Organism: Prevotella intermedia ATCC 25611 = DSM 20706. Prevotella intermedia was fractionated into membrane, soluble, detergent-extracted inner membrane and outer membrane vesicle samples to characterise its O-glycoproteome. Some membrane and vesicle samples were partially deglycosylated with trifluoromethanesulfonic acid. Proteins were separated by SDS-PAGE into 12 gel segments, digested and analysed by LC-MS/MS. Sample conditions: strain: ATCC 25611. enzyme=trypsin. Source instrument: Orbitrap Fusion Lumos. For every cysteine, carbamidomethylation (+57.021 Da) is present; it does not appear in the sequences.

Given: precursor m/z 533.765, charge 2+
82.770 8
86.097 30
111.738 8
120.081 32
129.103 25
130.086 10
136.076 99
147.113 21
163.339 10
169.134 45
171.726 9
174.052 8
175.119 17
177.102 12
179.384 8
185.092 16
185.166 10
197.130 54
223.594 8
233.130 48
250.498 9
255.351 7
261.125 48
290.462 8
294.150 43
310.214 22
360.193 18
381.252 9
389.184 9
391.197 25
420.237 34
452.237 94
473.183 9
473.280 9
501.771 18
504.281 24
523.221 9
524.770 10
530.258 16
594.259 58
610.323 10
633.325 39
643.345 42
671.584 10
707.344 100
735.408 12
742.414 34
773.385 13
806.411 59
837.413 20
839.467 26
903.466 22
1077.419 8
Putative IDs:
* YPVLANDM[+15.9949]K [high]
Modified residues: oxidation on M8 | Chemical formula: C47H75N11O15S | Monoisotopic mass: 1065.5165 Da | Share of listed intensity explained: 75% | Bond coverage: 7 of 8 | Observed mass: 1065.515 Da
Assigned peaks:
82.770 8 ?
86.097 30 imm. L/I
111.738 8 ?
120.081 32 ?
129.103 25 y1-H2O
130.086 10 y1-NH3
136.076 99 imm. Y
147.113 21 y1
163.339 10 ?
169.134 45 internal PV-CO
171.726 9 ?
174.052 8 ?
175.119 17 ?
177.102 12 ?
179.384 8 ?
185.092 16 ?
185.166 10 ?
197.130 54 internal PV
223.594 8 ?
233.130 48 a2
250.498 9 ?
255.351 7 ?
261.125 48 b2
290.462 8 ?
294.150 43 y2
310.214 22 internal PVL
360.193 18 b3
381.252 9 internal PVLA
389.184 9 ?
391.197 25 ?
420.237 34 y8-CH4SO²⁺
452.237 94 y8²⁺
473.183 9 ?
473.280 9 b4
501.771 18 p-CH4SO²⁺
504.281 24 ?
523.221 9 y4
524.770 10 ?
530.258 16 y5-CH4SO
594.259 58 y5
610.323 10 internal PVLAND
633.325 39 ?
643.345 42 y6-CH4SO
671.584 10 ?
707.344 100 y6
735.408 12 ?
742.414 34 y7-CH4SO
773.385 13 b7
806.411 59 y7
837.413 20 ?
839.467 26 y8-CH4SO
903.466 22 y8
1077.419 8 ?
Apparently also in the isolation window: ETGFEITDR, charge 2, m/z 534.25; its peaks: 175.119 [y1], 391.197 [y3], 504.281 [y4], 633.325 [y5], 837.413 [y7]